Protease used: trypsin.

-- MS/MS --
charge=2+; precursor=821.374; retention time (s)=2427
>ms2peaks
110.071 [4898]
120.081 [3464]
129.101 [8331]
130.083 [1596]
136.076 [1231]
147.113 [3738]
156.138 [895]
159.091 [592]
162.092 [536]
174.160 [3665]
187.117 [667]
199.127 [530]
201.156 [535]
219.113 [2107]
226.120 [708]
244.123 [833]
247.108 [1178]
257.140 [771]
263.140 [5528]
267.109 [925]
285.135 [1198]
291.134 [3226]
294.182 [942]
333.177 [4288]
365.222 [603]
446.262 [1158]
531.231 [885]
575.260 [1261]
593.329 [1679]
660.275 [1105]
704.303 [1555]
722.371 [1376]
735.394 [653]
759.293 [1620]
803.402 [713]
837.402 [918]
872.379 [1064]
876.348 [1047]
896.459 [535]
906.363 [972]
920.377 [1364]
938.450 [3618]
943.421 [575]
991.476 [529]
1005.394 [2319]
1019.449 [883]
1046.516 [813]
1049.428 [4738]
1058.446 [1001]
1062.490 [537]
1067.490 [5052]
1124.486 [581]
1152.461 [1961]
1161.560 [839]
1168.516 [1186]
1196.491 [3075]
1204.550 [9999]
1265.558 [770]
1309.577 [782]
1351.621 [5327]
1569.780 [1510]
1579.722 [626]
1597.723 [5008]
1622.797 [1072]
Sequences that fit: {"(+26)-TYFHETDEFIADK": "65%"}
Observed mass: 1640.733 Da
Explained peaks: 1204.55 -> y10; 129.10 -> y1-H2O; 263.14 -> a2; 1351.62 -> y11; 1067.49 -> y9; 110.07 -> imm. H; 1049.43 -> b8; 333.18 -> y3; 147.11 -> y1; 938.45 -> y8; 120.08 -> imm. F; 291.13 -> b2; 1196.49 -> b9; 593.33 -> y5; 704.30 -> b5; 722.37 -> y6; 920.38 -> b7; 575.26 -> b4; 136.08 -> imm. Y; 285.14 -> int. FH; 446.26 -> y4; 267.11 -> int. HE; 837.40 -> y7; 1309.58 -> b10; 257.14 -> int. FH-CO